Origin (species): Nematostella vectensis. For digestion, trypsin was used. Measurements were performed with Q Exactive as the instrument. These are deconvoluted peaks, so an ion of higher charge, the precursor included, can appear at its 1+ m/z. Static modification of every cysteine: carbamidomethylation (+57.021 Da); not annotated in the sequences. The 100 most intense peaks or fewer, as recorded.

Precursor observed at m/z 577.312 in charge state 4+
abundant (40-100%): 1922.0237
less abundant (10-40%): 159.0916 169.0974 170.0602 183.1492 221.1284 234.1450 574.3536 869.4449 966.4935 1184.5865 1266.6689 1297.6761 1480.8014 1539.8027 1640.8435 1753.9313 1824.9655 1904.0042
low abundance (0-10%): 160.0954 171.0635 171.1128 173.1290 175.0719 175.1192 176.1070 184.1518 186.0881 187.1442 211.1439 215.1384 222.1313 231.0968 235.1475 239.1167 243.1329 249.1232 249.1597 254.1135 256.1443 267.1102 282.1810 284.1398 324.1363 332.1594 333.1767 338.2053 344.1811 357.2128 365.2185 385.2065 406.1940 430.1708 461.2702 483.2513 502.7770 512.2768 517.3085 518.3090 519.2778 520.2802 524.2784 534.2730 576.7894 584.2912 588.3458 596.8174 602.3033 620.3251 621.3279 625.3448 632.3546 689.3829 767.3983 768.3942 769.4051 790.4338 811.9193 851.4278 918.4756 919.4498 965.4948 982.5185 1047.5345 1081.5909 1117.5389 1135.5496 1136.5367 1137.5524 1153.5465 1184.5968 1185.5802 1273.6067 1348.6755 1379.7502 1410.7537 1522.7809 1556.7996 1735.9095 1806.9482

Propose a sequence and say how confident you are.
SSPLPALTEIIHEQTDIKGEK (0.99)

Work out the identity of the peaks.
169.0974	internal-PA
175.0719	b2
183.1492	internal-PL-CO
184.1518	internal-PL-CO isotope
187.1442	internal-LT-CO
211.1439	internal-PL
215.1384	internal-LT
231.0968	internal-TE
243.1329	internal-EI
254.1135	b3-H2O
267.1102	internal-HE
282.1810	internal-LPA
333.1767	y3
344.1811	internal-LTE
357.2128	a4
385.2065	b4
461.2702	y4
524.2784	y9++
574.3536	y5
584.2912	y10-NH3++
689.3829	y6
790.4338	y7
811.9193	y14-H2O++
918.4756	y8
1047.5345	y9
1184.5865	y10
1185.5802	y10 isotope
1297.6761	y11
1410.7537	y12
1522.7809	y13-NH3
1539.8027	y13
1640.8435	y14
1735.9095	y15-H2O
1753.9313	y15
1806.9482	y16-H2O
1824.9655	y16
1904.0042	y17-H2O
1922.0237	y17

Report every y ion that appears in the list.
y3, y4, y5, y6, y7, y8, y9, y10, y11, y12, y13, y14, y15, y16 and y17.

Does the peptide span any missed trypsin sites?
Missed cleavage count: 1; located after K18.

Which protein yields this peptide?
Isoleucine--tRNA ligase, cytoplasmic (NEMVEDRAFT_v1g168885, A7SCA3), residues 1031 to 1051.

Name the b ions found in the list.
b2 and b4.